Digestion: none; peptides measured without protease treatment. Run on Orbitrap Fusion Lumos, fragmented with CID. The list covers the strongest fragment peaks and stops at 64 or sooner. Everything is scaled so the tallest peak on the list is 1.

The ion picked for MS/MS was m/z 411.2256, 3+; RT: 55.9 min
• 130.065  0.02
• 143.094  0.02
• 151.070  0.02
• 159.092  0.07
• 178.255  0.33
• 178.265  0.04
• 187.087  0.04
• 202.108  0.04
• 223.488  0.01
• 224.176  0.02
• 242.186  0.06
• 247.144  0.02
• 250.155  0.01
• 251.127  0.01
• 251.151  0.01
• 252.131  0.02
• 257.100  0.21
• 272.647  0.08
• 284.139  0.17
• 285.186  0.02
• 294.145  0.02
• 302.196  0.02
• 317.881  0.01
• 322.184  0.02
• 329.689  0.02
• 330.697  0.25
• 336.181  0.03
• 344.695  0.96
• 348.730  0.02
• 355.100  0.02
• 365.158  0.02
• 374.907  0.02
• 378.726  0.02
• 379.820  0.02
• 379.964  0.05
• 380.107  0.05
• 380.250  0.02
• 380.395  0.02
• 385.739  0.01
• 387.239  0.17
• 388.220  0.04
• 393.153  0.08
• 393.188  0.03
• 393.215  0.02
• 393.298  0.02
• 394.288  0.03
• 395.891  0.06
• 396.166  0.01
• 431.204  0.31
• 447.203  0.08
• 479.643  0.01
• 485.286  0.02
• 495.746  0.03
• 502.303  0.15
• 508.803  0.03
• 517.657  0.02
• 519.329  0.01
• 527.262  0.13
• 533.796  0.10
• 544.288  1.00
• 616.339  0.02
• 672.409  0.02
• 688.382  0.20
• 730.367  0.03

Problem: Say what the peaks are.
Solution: y2 = 294.15; y3 = 431.20; y4 = 544.29; y4²⁺ = 272.65; y5 = 730.37; y7²⁺ = 495.75; b2 = 242.19; b4 = 502.30; b5 = 688.38; b5²⁺ = 344.70; b8²⁺ = 533.80; y4-NH3 = 527.26; b2-H2O = 224.18; b3-H2O = 387.24; b3-NH3 = 388.22; b5-NH3²⁺ = 336.18; prec²⁺ = 616.34; int(IH) = 251.15; int(PW) = 284.14; int(YPW) = 447.20; imm(W) = 159.09

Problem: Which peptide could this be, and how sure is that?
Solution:
1) KLYPWIHQF (prob. 99%)

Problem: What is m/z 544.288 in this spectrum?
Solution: m/z 544.288: y4, the last 4 residues (IHQF), charge 1+.